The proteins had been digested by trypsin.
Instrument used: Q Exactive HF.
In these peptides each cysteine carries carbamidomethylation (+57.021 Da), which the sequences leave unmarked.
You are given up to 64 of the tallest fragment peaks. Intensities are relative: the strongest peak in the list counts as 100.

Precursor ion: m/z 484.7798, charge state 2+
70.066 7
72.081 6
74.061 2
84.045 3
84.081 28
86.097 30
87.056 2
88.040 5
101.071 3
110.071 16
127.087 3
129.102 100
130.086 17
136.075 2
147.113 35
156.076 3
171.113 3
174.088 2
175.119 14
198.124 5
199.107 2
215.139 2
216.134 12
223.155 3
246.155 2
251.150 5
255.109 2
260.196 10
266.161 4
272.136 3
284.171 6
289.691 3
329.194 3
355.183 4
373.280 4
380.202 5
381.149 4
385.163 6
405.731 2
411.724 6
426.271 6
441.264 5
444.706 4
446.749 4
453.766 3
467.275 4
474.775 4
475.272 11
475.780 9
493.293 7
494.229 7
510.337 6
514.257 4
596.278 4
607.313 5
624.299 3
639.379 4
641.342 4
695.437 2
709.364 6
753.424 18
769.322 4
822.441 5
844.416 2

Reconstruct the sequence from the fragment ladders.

In neutral form, the 2+ precursor at m/z 484.7798 has a mass of 967.545 Da.

y series read C-terminus first; origin at water plus a proton (19.018):
y1 147.113: +128.095 = K
y2 260.196: +113.083 = L/I
y3 373.280: +113.084 = L/I
y4 510.337: +137.057 = H
y5 639.379: +129.042 = E
y6 753.424: +114.045 = N
Intact peptide (MH+) less the final y ion: 215.13 = a mass that would fit K + S

b-ion series, N-terminus onward, starting at 1.007 (a proton):
b2 216.134: +215.127 = a mass that would fit K + S
b? 596.278: +380.144 = an unread stretch
b? 709.364: +113.086 = L/I
b? 822.441: +113.077 = L/I
Gap between the last b ion and the whole peptide (MH+, less water): 128.10 = K

What the steps support is [215.127 Da]NEHLLK; they leave the rest open. Leu and Ile weigh the same, so both are written L.

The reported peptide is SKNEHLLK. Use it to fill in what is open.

215.127 Da is SK, whose residues add up to 215.127.
Its calculated mass is 967.545 Da, and the precursor gives 967.545.

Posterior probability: 99%
Assigned peaks:
  84.045 Imm-E-H2O
  84.081 Imm-K-NH3
  86.097 Imm-L/I
  87.056 Imm-N
  110.071 Imm-H
  129.102 y1-H2O+
  130.086 y1-NH3+
  147.113 y1+
  198.124 b2-H2O+
  199.107 b2-NH3+
  216.134 b2+
  260.196 y2+
  355.183 b6++
  373.280 y3+
  381.149 internal-NEH
  411.724 b7++
  441.264 y7++
  475.780 parent-H2O++
  510.337 y4+
  596.278 b5+
  639.379 y5+
  709.364 b6+
  753.424 y6+
  822.441 b7+